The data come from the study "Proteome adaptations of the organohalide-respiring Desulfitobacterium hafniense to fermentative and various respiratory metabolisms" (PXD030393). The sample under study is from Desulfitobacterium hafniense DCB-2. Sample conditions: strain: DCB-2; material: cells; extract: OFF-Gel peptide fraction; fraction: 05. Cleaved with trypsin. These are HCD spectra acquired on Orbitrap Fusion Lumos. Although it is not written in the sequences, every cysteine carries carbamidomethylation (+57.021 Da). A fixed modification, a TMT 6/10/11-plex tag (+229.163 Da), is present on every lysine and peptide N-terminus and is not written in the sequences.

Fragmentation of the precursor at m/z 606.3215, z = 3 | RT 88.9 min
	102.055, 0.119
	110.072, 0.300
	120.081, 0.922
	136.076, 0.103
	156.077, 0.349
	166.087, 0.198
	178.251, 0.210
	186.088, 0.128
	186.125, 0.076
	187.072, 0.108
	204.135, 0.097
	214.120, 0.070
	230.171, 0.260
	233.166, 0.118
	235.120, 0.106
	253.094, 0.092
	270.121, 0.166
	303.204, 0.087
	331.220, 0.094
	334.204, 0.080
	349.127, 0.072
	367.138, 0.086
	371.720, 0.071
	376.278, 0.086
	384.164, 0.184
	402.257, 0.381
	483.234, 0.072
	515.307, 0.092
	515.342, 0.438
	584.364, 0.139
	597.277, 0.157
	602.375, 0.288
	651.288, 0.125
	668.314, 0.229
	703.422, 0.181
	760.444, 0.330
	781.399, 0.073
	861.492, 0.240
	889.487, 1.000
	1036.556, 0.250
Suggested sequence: TALSTGEFIANVNNH [0.99]
Theoretical neutral mass: 1815.9318 Da | Precursor error: +6.0 ppm | Protein match: Pyrimidine-nucleoside phosphorylase (Dhaf_3447, B8FPN3) | Precursor neutral mass: 1815.943 Da | Specificity: one end was not made by the enzyme | Residues the ladder does not order: none
Annotated peaks: 889.487 (b7), 120.081 (imm F), 515.342 (b3), 402.257 (b2), 156.077 (y1), 760.444 (b6), 110.072 (imm H), 602.375 (b4), 230.171 (cleaved tag), 1036.556 (b8), 861.492 (a7), 668.314 (y6), 384.164 (y3), 703.422 (b5), 270.121 (y2), 597.277 (y5), 584.364 (b4-H2O), 186.088 (internal AN), 651.288 (y6-NH3), 102.055 (imm E), 187.072 (internal GE), 331.220 (b1), 253.094 (y2-NH3), 367.138 (y3-NH3), 186.125 (internal NV-CO), 781.399 (y7), 483.234 (y4), 214.120 (internal NV)